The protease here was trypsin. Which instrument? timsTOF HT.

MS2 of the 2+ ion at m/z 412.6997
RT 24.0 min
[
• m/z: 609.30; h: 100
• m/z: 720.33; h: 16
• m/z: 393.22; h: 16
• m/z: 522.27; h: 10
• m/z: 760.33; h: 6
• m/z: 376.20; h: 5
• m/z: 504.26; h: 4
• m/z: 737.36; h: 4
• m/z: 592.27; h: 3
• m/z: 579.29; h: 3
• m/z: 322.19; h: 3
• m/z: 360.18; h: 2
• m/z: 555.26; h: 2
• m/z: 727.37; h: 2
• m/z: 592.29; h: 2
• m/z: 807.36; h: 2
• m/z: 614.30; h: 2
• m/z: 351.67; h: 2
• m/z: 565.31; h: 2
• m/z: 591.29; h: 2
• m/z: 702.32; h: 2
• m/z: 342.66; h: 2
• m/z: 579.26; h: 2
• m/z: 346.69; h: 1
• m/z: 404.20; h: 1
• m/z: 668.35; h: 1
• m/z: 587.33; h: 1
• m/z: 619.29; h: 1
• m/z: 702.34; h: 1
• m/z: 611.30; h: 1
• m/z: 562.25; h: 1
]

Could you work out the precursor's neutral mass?
The value is 823.385 Da, the product of (m/z − 1.00728) and 2.

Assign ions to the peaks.
y2	322.19
y6-H2O 2+	360.18
y3-NH3	376.20
y3	393.22
y4-H2O	504.26
y4	522.27
y5-H2O	591.29
y5-NH3	592.27
y5	609.30
y6-NH3	720.33
y6	737.36

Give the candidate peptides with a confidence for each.
SQSEAFR [confident]

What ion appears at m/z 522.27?
m/z 522.27 is due to y4, that is, the last 4 residues (EAFR), charge 1+.

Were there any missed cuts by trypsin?
There are none.

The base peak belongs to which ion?
The m/z 609.30 peak is y5, meaning the last 5 residues (SEAFR), charge 1+.

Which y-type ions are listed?
y2, y3, y4, y5 and y6.